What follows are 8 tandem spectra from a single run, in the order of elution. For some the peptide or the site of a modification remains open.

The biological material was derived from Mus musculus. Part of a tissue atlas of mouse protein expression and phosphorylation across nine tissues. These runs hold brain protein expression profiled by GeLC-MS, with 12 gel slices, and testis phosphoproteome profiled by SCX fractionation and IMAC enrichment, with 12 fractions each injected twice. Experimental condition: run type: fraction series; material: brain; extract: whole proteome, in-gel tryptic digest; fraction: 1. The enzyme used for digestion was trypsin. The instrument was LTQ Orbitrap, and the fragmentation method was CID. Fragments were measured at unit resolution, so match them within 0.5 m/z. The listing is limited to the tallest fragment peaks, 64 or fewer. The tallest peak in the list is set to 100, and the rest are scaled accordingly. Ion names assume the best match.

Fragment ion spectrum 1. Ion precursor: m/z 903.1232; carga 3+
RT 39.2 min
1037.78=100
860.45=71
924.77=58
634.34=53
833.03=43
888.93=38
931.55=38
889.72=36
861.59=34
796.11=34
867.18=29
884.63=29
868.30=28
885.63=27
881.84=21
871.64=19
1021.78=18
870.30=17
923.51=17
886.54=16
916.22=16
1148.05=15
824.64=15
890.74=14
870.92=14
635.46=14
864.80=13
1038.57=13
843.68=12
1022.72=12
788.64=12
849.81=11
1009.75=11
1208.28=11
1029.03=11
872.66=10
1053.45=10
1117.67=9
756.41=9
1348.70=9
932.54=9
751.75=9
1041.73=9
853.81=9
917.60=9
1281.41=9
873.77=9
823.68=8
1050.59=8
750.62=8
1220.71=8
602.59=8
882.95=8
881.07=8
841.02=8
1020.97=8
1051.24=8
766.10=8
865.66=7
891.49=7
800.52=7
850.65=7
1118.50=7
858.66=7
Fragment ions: [(634.34, "y5"), (860.45, "y7"), (931.55, "y8"), (1117.67, "y10"), (750.62, "b6"), (1021.78, "b9"), (1220.71, "b11"), (1348.70, "b12"), (796.11, "b14^2"), (824.64, "b15^2"), (888.93, "b16^2"), (924.77, "b17^2"), (1037.78, "b19^2"), (1281.41, "b23^2"), (635.46, "y5+i"), (861.59, "y7+i"), (932.54, "y8+i"), (1022.72, "b9+i"), (1118.50, "y10+i")]
Peptide matches:
  [Carbamidomethyl]-VLRPQVTAVAQQNQGEAPEPQDM[Oxidation]K (30%)
Neutral mass: 2706.348 Da

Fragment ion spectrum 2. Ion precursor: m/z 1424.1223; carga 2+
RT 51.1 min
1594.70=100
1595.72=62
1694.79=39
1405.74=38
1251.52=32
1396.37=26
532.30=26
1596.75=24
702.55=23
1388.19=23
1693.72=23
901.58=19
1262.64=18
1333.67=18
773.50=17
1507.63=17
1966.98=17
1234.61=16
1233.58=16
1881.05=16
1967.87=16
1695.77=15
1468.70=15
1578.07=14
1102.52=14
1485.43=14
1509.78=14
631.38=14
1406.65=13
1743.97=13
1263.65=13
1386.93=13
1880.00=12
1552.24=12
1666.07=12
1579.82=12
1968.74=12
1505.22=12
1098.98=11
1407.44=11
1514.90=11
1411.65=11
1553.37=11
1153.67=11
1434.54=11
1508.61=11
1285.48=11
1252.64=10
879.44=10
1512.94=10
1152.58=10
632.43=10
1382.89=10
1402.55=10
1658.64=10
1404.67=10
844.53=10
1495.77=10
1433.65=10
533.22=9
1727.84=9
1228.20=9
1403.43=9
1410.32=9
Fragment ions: [(532.30, "y5"), (631.38, "y6"), (702.55, "y7"), (773.50, "y8"), (844.53, "y9"), (901.58, "y10"), (1102.52, "y13"), (1262.64, "y14"), (1333.67, "y15"), (1507.63, "y17"), (1594.70, "y18"), (1693.72, "y19"), (1880.00, "y20"), (1966.98, "y21"), (879.44, "b7"), (1152.58, "b9"), (1251.52, "b10"), (1512.94, "b13"), (1743.97, "b15"), (1233.58, "b10-H2O"), (1234.61, "b10-NH3"), (1495.77, "b13-NH3"), (533.22, "y5+i"), (1252.64, "b10+i"), (1263.65, "y14+i"), (1508.61, "y17+i"), (1595.72, "y18+i"), (1881.05, "y20+i"), (1967.87, "y21+i")]
Peptide matches:
  LYDEETQSWVSSSAC[Carbamidomethyl]GGSGAAAVGDQGR with an M+2 precursor (99%)
Mods: carbamidomethylation on C15 | Calculated mass: 2844.2257 Da | Backbone bonds with an ion: 14 of 27 | Neutral mass: 2846.230 Da (M+2 peak)

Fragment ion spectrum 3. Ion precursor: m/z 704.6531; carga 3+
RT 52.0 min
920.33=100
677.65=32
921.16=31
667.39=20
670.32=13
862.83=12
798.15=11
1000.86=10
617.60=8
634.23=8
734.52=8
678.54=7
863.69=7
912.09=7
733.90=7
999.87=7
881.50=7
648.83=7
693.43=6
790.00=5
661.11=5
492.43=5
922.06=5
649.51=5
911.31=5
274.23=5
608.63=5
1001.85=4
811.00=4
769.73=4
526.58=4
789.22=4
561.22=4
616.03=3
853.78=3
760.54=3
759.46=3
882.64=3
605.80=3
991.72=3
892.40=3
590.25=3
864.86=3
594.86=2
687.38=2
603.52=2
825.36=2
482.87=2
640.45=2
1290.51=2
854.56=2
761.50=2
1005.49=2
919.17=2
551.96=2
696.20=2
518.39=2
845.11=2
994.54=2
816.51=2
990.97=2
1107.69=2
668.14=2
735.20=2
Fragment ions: [(492.43, "y4"), (634.23, "y10^2"), (677.65, "y11^2"), (733.90, "y12^2"), (798.15, "y13^2"), (862.83, "y14^2"), (920.33, "y15^2"), (999.87, "y16^2"), (667.39, "y16^3"), (274.23, "b2"), (759.46, "b6"), (811.00, "b13^2")]
Peptide matches:
  LC[Carbamidomethyl]DEQLSSQSH[Carbamidomethyl]YDFGLR (40%)
  LC[Carbamidomethyl]DEQLSSQSHYD[Carbamidomethyl]FGLR (30%)
Too few site-determining ions to place the modification firmly.
Neutral mass: 2110.937 Da

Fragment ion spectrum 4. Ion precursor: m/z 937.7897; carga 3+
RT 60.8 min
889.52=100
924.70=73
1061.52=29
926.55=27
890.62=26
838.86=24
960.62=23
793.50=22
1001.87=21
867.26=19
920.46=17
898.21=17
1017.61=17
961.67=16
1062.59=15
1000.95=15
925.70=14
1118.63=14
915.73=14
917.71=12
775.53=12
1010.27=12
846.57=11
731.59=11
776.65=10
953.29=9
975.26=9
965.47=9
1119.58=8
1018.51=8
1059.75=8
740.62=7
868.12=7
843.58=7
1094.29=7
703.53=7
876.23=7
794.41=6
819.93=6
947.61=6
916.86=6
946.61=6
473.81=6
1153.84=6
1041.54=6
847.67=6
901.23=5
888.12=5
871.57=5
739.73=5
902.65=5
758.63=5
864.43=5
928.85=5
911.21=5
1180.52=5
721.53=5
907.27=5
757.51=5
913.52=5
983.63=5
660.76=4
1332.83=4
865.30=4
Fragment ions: [(889.52, "y8"), (960.62, "y9"), (1061.52, "y10"), (1332.83, "y13"), (1010.27, "y19^2"), (1059.75, "y20^2"), (1153.84, "y22^2"), (793.50, "b8"), (864.43, "b9"), (740.62, "b14^2"), (876.23, "b17^2"), (926.55, "b18^2"), (871.57, "y8-H2O"), (846.57, "b9-H2O"), (731.59, "b14-H2O^2"), (867.26, "b17-H2O^2"), (917.71, "b18-H2O^2"), (953.29, "b19-H2O^2"), (775.53, "b8-H2O or y7-NH3"), (965.47, "a10 or y18-H2O^2"), (794.41, "b8+i"), (847.67, "b9-H2O+i"), (890.62, "y8+i"), (961.67, "y9+i"), (1062.59, "y10+i")]
Peptide matches:
  LSSFATSVAED[Carbamidomethyl]QSVASLTAPQTEETGK (25%)
  LSSFATSVAE[Carbamidomethyl]DQSVASLTAPQTEETGK (15%)
Too few site-determining ions to place the modification firmly.
Neutral mass: 2810.347 Da

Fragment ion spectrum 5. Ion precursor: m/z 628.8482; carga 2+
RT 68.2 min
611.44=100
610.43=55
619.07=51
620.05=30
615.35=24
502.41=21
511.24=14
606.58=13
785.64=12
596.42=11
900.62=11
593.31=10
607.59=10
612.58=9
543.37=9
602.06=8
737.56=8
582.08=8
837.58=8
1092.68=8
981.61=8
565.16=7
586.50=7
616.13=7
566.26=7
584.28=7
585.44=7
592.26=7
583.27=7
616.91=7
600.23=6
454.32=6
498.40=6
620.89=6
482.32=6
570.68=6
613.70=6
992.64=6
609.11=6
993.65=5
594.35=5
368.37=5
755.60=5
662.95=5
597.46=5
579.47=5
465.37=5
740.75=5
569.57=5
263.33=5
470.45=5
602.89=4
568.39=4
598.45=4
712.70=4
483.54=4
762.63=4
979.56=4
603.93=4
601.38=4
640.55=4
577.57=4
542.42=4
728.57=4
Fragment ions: [(502.41, "y4"), (615.35, "y5"), (728.57, "y6"), (785.64, "y7"), (900.62, "y8"), (755.60, "b7"), (454.32, "b4-H2O"), (511.24, "b5-H2O"), (737.56, "b7-H2O"), (979.56, "b9-H2O"), (1092.68, "b10-H2O")]
Peptide matches:
  QN[Deamidated]LDGLLNQLK (50%)
  Q[Deamidated]NLDGLLNQLK (40%)
  QNLDGLLNQLK with an M+1 precursor (5%)
Neutral mass: 1255.682 Da

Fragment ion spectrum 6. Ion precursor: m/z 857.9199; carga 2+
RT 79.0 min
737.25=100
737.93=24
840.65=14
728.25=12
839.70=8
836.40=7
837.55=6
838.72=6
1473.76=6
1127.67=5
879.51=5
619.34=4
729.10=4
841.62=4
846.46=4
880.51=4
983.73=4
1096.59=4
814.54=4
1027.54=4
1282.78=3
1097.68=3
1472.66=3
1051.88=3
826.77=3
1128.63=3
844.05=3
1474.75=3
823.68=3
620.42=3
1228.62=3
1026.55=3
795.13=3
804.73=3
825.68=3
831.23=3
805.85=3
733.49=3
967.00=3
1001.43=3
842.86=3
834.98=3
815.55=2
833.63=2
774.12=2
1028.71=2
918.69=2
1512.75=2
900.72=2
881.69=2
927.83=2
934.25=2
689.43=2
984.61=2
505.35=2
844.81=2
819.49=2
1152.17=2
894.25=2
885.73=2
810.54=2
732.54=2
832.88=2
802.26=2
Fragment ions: [(505.35, "y5"), (619.34, "y6"), (732.54, "y7"), (879.51, "y8"), (1026.55, "y9"), (1127.67, "y10"), (1228.62, "y11"), (1472.66, "y13"), (737.25, "y13^2"), (689.43, "b6"), (836.40, "b7"), (983.73, "b8"), (1096.59, "b9"), (728.25, "y13-H2O^2"), (984.61, "b8+i"), (1097.68, "b9+i"), (1128.63, "y10+i")]
Peptide matches:
  IEPFTTFFLNAN[Deamidated]DGK (50%)
  IEPFTTFFLN[Deamidated]ANDGK (40%)
Too few site-determining ions to place the modification firmly.
Neutral mass: 1713.825 Da

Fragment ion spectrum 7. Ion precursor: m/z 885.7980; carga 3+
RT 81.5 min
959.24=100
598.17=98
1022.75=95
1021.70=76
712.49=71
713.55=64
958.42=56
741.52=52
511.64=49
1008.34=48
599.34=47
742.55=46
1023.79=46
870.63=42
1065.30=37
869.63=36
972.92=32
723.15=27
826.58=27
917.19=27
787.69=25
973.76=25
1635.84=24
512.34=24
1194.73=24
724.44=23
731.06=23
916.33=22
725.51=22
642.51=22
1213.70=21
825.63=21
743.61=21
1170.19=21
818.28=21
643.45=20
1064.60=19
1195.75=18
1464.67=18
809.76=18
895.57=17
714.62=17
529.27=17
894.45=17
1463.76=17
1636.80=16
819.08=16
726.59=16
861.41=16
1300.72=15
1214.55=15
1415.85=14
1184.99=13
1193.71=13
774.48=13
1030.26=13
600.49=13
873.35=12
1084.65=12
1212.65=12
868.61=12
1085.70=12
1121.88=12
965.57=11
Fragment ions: [(712.49, "y6"), (825.63, "y7"), (1021.70, "y9"), (511.64, "y9^2"), (1193.71, "y10"), (894.45, "y15^2"), (958.42, "y16^2"), (529.27, "b5"), (642.51, "b6"), (741.52, "b7"), (869.63, "b8"), (1212.65, "b11"), (818.28, "b14^2"), (916.33, "b16^2"), (972.92, "b17^2"), (512.34, "b5-NH3"), (724.44, "b7-NH3"), (1194.73, "b11-H2O"), (598.17, "b11-H2O^2"), (1195.75, "b11-H2O+i")]
Peptide matches:
  FGNPLLVQDVESYD[Carbamidomethyl]PVLNPVLNR (40%)
Neutral mass: 2654.372 Da

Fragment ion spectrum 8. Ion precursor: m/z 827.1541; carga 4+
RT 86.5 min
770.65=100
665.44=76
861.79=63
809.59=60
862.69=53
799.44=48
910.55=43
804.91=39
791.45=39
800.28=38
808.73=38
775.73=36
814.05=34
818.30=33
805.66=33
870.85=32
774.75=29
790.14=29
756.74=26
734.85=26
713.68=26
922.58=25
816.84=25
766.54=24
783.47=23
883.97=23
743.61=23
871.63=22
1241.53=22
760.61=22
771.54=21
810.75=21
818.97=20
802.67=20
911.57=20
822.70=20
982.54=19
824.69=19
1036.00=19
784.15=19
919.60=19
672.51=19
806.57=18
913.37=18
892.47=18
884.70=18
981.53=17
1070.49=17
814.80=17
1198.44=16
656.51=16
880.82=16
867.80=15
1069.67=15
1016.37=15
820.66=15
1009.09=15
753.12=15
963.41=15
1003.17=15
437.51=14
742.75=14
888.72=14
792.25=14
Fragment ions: [(910.55, "y9"), (981.53, "y10"), (734.85, "y14^2"), (783.47, "y15^2"), (770.65, "b13^2"), (870.85, "b15^2"), (1069.67, "b19^2"), (1198.44, "b21^2"), (1241.53, "b22^2"), (892.47, "y9-H2O"), (963.41, "y10-H2O"), (822.70, "precursor-H2O^4"), (911.57, "y9+i")]
Peptide matches:
  APVYLFEQVQHNLLSPPFGWASGSQDSSSR with an M+1 precursor (55%)
  APVYLFEQVQHN[Deamidated]LLSPPFGWASGSQDSSSR (20%)
  APVYLFEQVQ[Deamidated]HNLLSPPFGWASGSQDSSSR (5%)
  APVYLFEQ[Deamidated]VQHNLLSPPFGWASGSQDSSSR (5%)
Deamidation and a 13C precursor both add about 1 Da.
Neutral mass: 3304.587 Da (M+1 peak)